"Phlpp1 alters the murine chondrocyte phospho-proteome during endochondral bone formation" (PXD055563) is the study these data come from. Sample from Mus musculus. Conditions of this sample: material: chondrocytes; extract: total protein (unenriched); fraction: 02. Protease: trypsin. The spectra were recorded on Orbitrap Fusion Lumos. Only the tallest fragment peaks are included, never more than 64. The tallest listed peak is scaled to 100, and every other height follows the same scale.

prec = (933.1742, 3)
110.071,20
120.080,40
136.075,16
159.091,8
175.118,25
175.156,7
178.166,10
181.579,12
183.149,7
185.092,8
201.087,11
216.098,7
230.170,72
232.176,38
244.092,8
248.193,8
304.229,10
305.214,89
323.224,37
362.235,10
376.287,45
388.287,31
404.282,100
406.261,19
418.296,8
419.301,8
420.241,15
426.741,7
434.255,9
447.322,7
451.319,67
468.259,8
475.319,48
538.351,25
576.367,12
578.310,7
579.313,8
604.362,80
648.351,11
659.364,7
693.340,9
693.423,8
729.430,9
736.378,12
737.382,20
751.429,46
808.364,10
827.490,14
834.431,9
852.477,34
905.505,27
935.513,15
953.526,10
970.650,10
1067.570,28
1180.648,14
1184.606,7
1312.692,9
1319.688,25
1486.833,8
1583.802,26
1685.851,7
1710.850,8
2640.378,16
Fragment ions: 120.08 F immonium | 201.09 internal AE | 216.10 internal TN | 305.21 tag ion | 376.29 a1 | 404.28 b1 | 447.32 a2 | 451.32 y1 | 475.32 b2 | 538.35 y2 | 576.37 a3 | 604.36 b3 | 751.43 b4 | 852.48 b5 | 935.51 b6-18 | 953.53 b6 | 970.65 y3 | 1067.57 b7 | 1180.65 b8 | 1486.83 y7
Possible sequences:
  (tmtpro)-VAEFTTNLMEEEEK(tmtpro)SK(tmtpro), probability 99%
Modifications: a TMTpro tag on the N-terminus, a TMTpro tag on K14 and a TMTpro tag on K16
Chemical formula: C104[13C]21H204N22[15N]6O40S
Calculated monoisotopic mass: 2796.5037 Da
Share of listed intensity explained: 52%
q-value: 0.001
Protein: Myosin-9 (Myh9, Q8VDD5)
Protein's organism: Mus musculus
Measured neutral mass: 2796.501 Da